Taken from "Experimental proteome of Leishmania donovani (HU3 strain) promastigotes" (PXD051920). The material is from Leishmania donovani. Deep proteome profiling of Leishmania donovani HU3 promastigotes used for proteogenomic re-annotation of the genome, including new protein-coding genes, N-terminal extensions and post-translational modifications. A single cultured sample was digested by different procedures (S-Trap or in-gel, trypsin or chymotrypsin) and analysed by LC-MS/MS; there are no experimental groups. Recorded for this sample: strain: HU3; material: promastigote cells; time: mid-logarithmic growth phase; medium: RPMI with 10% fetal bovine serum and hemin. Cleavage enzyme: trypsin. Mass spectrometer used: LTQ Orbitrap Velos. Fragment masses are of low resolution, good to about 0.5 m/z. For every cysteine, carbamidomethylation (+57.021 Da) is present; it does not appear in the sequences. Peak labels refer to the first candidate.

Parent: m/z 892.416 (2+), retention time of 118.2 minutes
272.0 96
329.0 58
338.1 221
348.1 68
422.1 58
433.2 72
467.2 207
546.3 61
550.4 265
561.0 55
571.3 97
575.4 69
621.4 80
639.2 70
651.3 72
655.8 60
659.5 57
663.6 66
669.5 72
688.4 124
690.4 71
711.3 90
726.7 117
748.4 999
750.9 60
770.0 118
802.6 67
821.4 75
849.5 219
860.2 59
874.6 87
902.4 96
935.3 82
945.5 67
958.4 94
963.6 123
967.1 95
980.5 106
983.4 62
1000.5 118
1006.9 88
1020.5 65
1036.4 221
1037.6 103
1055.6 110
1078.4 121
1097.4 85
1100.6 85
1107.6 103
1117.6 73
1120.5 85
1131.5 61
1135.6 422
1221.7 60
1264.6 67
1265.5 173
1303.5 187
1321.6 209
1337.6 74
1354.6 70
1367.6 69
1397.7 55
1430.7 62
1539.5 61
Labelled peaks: 338.1 is y2+ +YR | 467.2 is y3+ +E | 651.3 is y5+ +AL | 748.4 is y6+ +P | 849.5 is y7+ +T | 963.6 is y8+ +N | 1078.4 is y9+ +D | 1135.6 is y10+ +G | 1264.6 is y11+ +E | 1321.6 is y12+ +G | 821.4 is b8+ | 935.3 is b9+ +N | 1036.4 is b10+ +T | 945.5 is y8-H2O+ | 1117.6 is y10-H2O+ | 1303.5 is y12-H2O+ | 688.4 is b7-H2O+ | 621.4 is a6+ | 1037.6 is b10+ M+1
Best candidate: IDSFGEGDNTPALEYR
Confidence in the match: 99%
Molecular formula: C77H114N20O29
Calculated monoisotopic mass: 1782.8061 Da
Cleavages seen: 10 of 15
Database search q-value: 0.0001
Observed mass: 1782.817 Da